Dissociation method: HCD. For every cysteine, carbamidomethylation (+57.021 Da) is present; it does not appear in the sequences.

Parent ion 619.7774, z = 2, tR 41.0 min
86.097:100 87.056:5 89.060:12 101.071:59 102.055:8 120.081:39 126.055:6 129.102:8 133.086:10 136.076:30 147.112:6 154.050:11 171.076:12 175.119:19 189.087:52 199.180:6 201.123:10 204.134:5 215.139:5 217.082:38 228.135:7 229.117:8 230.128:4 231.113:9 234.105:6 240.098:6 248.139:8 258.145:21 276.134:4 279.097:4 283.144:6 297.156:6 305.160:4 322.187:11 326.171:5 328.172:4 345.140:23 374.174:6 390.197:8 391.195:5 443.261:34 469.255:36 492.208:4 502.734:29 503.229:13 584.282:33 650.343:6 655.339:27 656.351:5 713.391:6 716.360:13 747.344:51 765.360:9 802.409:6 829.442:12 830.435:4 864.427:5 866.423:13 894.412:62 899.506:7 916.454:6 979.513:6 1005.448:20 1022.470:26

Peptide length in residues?
The peptide is 9 residues long.

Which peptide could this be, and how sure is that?
SEQFYDFFR 0.99

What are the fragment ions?
894.412	y6
101.071	immonium Q
189.087	a2
747.344	y5
120.081	immonium F
217.082	b2
469.255	y3
584.282	y4
136.076	immonium Y
502.734	y7-H2O 2+
1022.470	y7
345.140	b3
1005.448	y7-NH3
175.119	y1
503.229	y7-NH3 2+
322.187	y2
248.139	internal QF-CO
102.055	immonium E
374.174	y5 2+
279.097	internal YD
276.134	internal QF
492.208	b4
305.160	y2-NH3

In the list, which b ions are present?
b2, b3 and b4.